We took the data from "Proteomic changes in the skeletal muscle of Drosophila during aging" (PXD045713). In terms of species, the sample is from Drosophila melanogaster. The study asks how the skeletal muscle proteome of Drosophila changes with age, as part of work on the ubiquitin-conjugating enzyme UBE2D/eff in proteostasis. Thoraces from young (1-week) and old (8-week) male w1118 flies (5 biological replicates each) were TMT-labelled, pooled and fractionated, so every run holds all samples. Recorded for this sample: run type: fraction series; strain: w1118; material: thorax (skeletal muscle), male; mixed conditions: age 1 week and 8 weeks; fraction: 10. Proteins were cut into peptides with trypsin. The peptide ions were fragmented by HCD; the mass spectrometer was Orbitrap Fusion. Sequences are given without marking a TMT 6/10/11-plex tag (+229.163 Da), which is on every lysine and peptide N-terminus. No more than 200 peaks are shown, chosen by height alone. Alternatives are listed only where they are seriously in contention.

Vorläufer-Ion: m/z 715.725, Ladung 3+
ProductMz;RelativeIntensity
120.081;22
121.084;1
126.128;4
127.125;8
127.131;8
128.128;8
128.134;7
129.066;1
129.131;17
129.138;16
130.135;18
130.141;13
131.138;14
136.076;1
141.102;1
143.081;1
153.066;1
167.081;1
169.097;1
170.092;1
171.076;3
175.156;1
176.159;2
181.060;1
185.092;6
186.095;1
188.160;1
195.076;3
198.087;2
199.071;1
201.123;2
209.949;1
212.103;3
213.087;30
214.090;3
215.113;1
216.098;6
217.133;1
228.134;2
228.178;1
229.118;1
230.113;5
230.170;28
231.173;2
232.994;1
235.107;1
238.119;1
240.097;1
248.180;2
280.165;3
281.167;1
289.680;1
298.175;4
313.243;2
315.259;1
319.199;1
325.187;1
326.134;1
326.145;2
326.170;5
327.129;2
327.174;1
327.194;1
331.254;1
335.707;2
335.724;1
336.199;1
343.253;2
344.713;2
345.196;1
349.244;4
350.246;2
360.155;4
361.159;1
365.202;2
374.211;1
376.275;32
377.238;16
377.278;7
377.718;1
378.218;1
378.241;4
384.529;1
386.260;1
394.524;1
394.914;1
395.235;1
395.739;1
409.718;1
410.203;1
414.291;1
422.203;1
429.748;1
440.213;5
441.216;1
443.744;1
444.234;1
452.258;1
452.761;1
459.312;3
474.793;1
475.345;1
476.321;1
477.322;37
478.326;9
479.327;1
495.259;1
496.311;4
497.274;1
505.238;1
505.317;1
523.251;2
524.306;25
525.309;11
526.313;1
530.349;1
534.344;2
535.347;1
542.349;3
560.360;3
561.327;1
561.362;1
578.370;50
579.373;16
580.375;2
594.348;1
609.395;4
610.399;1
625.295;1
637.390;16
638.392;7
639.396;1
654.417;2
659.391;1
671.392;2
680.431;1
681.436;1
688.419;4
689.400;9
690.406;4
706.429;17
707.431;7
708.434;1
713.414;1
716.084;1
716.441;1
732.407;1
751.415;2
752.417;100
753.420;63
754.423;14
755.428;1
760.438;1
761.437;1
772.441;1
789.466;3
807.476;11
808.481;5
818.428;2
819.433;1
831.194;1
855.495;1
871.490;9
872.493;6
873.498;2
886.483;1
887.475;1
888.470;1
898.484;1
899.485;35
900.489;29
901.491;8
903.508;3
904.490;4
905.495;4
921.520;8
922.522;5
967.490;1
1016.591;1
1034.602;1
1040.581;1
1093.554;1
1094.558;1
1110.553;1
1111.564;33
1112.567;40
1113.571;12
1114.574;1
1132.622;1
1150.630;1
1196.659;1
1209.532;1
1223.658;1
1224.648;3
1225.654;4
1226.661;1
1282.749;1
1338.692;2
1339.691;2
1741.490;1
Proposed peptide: FFIDFPDINTQTTK (almost certain)
Modifications: only the fixed ones | Calculated mass: 2144.1560 Da | Share of listed intensity explained: 90% | Bond coverage: 12 of 13 | Residues whose order the peaks leave open: P6-D7
Fragment matches: 120.081 (imm F) | 121.084 (imm F+i) | 126.128 (tag reporter) | 127.125 (tag reporter) | 127.131 (tag reporter) | 128.128 (tag reporter) | 128.134 (tag reporter) | 129.131 (tag reporter) | 129.138 (tag reporter) | 130.135 (tag reporter) | 130.141 (tag reporter) | 131.138 (tag reporter) | 185.092 (int. PD-CO) | 186.095 (int. PD-CO+i) | 198.087 (int. NT-H2O) | 201.123 (int. ID-CO) | 212.103 (int. TQ-H2O) | 213.087 (int. PD) | 214.090 (int. PD+i) | 216.098 (int. NT) | 228.134 (int. IN) | 229.118 (int. ID) | 230.113 (int. TQ) | 230.170 (cleaved tag) | 231.173 (cleaved tag+i) | 326.170 (int. PDI) | 327.174 (int. PDI+i) | 344.713 (y4-H2O²⁺) | 349.244 (a1) | 350.246 (a1+i) | 360.155 (int. DFP) | 361.159 (int. DFP+i) | 376.275 (y1) | 377.238 (b1) | 377.278 (y1+i) | 395.235 (y5-H2O²⁺) | 395.739 (y5-H2O²⁺+i) | 440.213 (int. PDIN) | 441.216 (int. PDIN+i) | 452.258 (y6-H2O²⁺) | 452.761 (y6-H2O²⁺+i) | 459.312 (y2-H2O) | 477.322 (y2) | 478.326 (y2+i) | 479.327 (y2+2i) | 496.311 (a2) | 523.251 (int. FIDF) | 524.306 (b2) | 525.309 (b2+i) | 526.313 (b2+2i) | 560.360 (y3-H2O) | 561.362 (y3-H2O+i) | 578.370 (y3) | 579.373 (y3+i) | 580.375 (y3+2i) | 609.395 (a3) | 610.399 (a3+i) | 637.390 (b3) | 638.392 (b3+i) | 639.396 (b3+2i) | 688.419 (y4-H2O) | 689.400 (y4-NH3) | 690.406 (y4-NH3+i) | 706.429 (y4) | 707.431 (y4+i) | 708.434 (y4+2i) | 752.417 (b4) | 753.420 (b4+i) | 754.423 (b4+2i) | 755.428 (b4+3i) | 789.466 (y5-H2O) | 807.476 (y5) | 808.481 (y5+i) | 871.490 (a5) | 872.493 (a5+i) | 873.498 (a5+2i) | 899.485 (b5) | 900.489 (b5+i) | 901.491 (b5+2i) | 903.508 (y6-H2O) | 904.490 (y6-NH3) | 905.495 (y6-NH3+i) | 921.520 (y6) | 922.522 (y6+i) | 1016.591 (y7-H2O) | 1034.602 (y7) | 1093.554 (b7-H2O) | 1094.558 (b7-H2O+i) | 1111.564 (b7) | 1112.567 (b7+i) | 1113.571 (b7+2i) | 1114.574 (b7+3i) | 1196.659 (a8) | 1224.648 (b8) | 1338.692 (b9) | 1339.691 (b9+i)